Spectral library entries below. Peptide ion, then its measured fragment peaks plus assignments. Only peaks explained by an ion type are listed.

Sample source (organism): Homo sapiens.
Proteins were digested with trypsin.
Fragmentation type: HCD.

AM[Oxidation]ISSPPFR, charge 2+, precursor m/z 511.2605
120.080|8 = imm(F)
155.081|15 = b2-CH4SO
175.119|32 = y1
219.080|70 = b2
332.165|8 = b3
479.262|20 = precursor-CH4SO^2
499.266|11 = y4-NH3
516.294|39 = y4
603.326|27 = y5
690.358|91 = y6
803.442|100 = y7
Certainty: 99%

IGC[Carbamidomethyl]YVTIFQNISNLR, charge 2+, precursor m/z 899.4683
120.081|38 = imm(F)
133.043|32 = imm(C(cam))
136.076|22 = imm(Y)
175.119|19 = y1
331.144|32 = b3
381.125|20 = int(GC[Carbamidomethyl]Y)
489.280|18 = y4
844.463|23 = y7
991.532|95 = y8
1104.618|37 = y9
1205.664|100 = y10
1304.745|38 = y11
Certainty: 99%

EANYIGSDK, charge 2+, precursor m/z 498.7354
129.102|19 = y1-H2O
130.086|7 = y1-NH3
136.076|36 = imm(Y)
147.113|16 = y1
173.092|24 = a2
183.076|20 = b2-H2O
186.088|4 = int(AN)
201.087|9 = b2
250.118|11 = int(NY-CO)
262.139|14 = y2
278.113|5 = int(NY)
297.119|48 = b3-H2O
315.129|5 = b3
349.172|11 = y3
373.173|5 = int(IGSD)
388.181|11 = y4-H2O
406.193|100 = y4
460.182|12 = b4-H2O
501.268|3 = y5-H2O
519.277|47 = y5
682.339|24 = y6
779.365|4 = y7-NH3
796.382|18 = y7
867.423|3 = y8
Certainty: 99%